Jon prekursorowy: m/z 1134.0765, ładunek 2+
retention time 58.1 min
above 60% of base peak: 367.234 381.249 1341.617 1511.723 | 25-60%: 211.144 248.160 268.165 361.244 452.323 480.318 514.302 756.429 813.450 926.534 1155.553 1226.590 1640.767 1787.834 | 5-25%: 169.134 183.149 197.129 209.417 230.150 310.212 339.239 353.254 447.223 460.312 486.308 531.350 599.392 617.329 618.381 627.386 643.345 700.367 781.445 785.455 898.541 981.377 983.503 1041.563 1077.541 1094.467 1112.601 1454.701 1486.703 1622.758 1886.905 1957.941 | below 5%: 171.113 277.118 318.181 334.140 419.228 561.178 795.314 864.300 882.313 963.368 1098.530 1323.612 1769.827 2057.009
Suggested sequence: IPVAVFEGIN[Deamidated]AGDSDYSAVITK, probability 99%
Mods: deamidation on N10
Precursor mass error: +0.7 ppm
Intensity explained: 93%
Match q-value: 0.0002
Organism: Cupriavidus necator
Order not shown by the fragments: S14-D15, T21-K22
Peak labels:
mz,ion
1341.617,y13+
381.249,b4+
367.234,PVAV internal
1511.723,y15+
268.165,PVA internal
480.318,b5+
1787.834,y17+
1226.590,y12+
813.450,b8+
1155.553,y11+
361.244,y3+
1640.767,y16+
452.323,a5+
756.429,b7+
211.144,b2+
926.534,b9+
248.160,y2+
514.302,PVAVF internal
643.345,PVAVFE internal
983.503,y9+
627.386,b6+
310.212,b3+
781.445,y7+
1454.701,y14+
1886.905,y18+
353.254,a4+
197.129,PV internal
618.381,y6+
460.312,y4+
1957.941,y19+
183.149,a2+
169.134,PV-CO internal
531.350,y5+
1622.758,y16-H2O+
1112.601,b11+
599.392,a6+
1486.703,b15+
785.455,a8+
1041.563,b10+
898.541,a9+
1077.541,y21++
447.223,AVFE internal
230.150,y2-H2O+
2057.009,y20+
1098.530,y10+
334.140,FEG internal
277.118,FE internal
171.113,VA internal
1323.612,y13-H2O+
318.181,AVF internal
1769.827,y17-H2O+

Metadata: Biological source: Cupriavidus necator H16. Sample conditions: strain: H16 (DSM 428); genome: GCA_000009285.2; material: whole cells; setting: chemostat steady state; medium: minimal medium, ammonium limitation (fructose carbon source); dilution rate: 0.20 per hour. Peptides were generated by digestion with trypsin. Instrument and fragmentation method: Q Exactive HF, HCD.